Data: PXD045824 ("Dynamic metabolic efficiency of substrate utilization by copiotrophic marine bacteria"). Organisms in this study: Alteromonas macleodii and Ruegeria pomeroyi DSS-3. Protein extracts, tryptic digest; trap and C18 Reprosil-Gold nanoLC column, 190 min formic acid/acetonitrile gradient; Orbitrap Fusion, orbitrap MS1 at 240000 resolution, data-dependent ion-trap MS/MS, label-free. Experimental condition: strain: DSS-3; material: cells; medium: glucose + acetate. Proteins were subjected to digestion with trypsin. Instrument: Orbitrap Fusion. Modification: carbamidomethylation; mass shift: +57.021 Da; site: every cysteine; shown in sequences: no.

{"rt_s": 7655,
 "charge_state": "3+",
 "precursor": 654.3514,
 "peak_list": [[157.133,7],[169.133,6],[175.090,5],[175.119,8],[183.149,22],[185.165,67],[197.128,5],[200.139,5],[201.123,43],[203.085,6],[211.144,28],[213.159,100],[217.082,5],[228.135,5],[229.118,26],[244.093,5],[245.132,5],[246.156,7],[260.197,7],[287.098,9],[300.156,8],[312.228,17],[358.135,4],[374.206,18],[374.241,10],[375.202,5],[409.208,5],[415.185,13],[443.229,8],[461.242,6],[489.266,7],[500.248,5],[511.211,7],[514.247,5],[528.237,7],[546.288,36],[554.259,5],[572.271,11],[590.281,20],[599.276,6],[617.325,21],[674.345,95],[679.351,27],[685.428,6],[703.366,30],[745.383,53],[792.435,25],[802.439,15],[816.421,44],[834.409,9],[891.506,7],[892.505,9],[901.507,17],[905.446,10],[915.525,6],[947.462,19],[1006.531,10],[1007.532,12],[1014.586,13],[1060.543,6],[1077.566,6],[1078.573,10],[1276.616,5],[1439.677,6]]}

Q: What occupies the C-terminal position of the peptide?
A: K (lysine).

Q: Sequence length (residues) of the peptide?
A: Residues: 19.

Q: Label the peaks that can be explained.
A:
260.197  y2 +IK
374.241  y3 +N
489.266  y4 +D
546.288  y5 +G
617.325  y6 +A
674.345  y7 +G
745.383  y8 +A
816.421  y9 +A
947.462  y10 +M
1060.543  y11 +L
1276.616  y13 +SE
1439.677  y14 +Y
213.159  b2 +IV
312.228  b3 +V
685.428  b6 +PLY
901.507  b8 +SE
1014.586  b9 +L
185.165  a2
169.133  internal VP-CO
175.090  internal MA-CO
183.149  internal PL-CO
197.128  internal VP
200.139  internal NI-CO
203.085  internal MA
211.144  internal PL
217.082  internal SE
228.135  internal NI
244.093  internal AGD
245.132  internal LM
287.098  internal GDN
358.135  internal AGDN
374.206  internal PLY
461.242  internal PLYS
590.281  internal PLYSE
703.366  internal PLYSEL

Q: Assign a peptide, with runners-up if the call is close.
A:
* IVVPLYSELMAAGAGDNIK 99%

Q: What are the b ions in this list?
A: b2, b3, b6, b8 and b9.